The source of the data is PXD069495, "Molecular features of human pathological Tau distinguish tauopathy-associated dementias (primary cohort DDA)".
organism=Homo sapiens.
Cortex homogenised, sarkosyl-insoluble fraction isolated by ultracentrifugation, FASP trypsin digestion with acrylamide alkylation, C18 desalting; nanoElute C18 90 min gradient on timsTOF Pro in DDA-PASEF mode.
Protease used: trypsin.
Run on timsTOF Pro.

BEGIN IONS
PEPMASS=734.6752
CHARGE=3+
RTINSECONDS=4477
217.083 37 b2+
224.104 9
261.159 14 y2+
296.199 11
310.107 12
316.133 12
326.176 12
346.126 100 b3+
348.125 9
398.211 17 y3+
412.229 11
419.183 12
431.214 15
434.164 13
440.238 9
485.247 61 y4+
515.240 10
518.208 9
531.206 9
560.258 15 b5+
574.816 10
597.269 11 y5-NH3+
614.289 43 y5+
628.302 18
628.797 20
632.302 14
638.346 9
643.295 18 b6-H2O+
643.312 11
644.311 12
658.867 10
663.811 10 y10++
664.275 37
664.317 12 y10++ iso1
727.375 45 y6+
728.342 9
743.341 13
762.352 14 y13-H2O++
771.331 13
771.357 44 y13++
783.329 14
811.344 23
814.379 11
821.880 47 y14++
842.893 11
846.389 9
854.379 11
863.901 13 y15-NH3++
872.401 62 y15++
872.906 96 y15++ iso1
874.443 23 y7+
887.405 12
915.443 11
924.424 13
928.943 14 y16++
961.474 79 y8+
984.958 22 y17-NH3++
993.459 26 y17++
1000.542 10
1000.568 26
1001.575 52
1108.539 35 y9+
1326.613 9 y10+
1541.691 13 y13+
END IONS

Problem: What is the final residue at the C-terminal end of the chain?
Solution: K, that is, lysine.

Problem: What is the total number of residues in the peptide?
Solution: Number of residues: 19.

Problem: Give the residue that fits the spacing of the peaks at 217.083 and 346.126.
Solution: They sit 129.043 apart, and that matches glutamate (E) (residue mass 129.043).

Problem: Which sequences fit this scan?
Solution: SEEITTGSAW(diox)FSFLESHNK
Conf.: 90%
Other possibilities: none

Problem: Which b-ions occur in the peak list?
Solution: b2, b3 and b5.

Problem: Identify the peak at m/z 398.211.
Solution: The annotation at m/z 398.211 is y3+, which stands for the last 3 residues (HNK), charge 1+.

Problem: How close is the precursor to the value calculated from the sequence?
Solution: The error is +5.7 ppm relative to the theoretical m/z of 734.6710.